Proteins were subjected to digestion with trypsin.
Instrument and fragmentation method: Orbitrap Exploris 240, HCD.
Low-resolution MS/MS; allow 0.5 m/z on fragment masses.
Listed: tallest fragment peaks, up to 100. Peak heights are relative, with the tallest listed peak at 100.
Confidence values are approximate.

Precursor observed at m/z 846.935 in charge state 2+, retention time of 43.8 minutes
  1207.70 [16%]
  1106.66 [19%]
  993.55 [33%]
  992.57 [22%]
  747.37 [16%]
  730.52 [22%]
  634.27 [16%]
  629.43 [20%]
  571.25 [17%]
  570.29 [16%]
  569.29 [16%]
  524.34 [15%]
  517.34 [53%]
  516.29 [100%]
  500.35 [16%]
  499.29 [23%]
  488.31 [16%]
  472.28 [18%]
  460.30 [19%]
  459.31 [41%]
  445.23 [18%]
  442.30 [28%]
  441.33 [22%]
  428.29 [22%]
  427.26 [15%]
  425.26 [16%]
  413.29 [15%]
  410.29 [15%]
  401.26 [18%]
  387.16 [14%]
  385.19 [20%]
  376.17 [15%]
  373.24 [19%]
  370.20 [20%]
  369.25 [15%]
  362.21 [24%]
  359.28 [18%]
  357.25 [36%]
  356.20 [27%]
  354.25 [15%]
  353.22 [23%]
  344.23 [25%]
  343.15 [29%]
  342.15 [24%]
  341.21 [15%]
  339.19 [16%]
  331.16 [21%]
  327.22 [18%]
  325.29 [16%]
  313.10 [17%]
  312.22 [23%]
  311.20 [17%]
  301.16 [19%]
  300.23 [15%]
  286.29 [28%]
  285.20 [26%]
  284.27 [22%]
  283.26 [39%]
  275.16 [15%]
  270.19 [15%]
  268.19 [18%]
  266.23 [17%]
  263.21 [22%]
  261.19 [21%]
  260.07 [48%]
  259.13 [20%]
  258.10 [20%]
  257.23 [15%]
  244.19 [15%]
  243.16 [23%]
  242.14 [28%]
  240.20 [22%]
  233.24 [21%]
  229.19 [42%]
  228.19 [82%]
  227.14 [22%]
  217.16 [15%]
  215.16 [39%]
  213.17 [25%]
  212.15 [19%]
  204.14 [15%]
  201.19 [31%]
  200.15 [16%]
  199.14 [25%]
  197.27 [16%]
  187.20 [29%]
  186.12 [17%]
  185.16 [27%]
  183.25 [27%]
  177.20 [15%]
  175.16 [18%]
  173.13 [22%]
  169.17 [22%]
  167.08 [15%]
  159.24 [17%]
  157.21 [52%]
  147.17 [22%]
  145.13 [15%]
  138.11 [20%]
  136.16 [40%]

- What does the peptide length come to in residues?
  A total of 16 residues.

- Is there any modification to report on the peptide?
  Nope.

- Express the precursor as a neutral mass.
  That works out to 1691.855 Da: (m/z − 1.00728) × 2.

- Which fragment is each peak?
  y1 (147.17) | y2 (275.16) | y3 (362.21) | y4 (459.31) | y5 (516.29) | y6 (629.43) | y7 (730.52) | y9 (992.57) | b2 (157.21) | b3 (228.19) | b4 (359.28) | y2-H2O (257.23) | y4-H2O (441.33) | y4-NH3 (442.30) | y5-NH3 (499.29) | b4-H2O (341.21) | b6-NH3 (571.25) | a4 (331.16)

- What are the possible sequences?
  1. VGAMQTIFDTIGPSQK [firm]

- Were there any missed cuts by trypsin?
  Zero.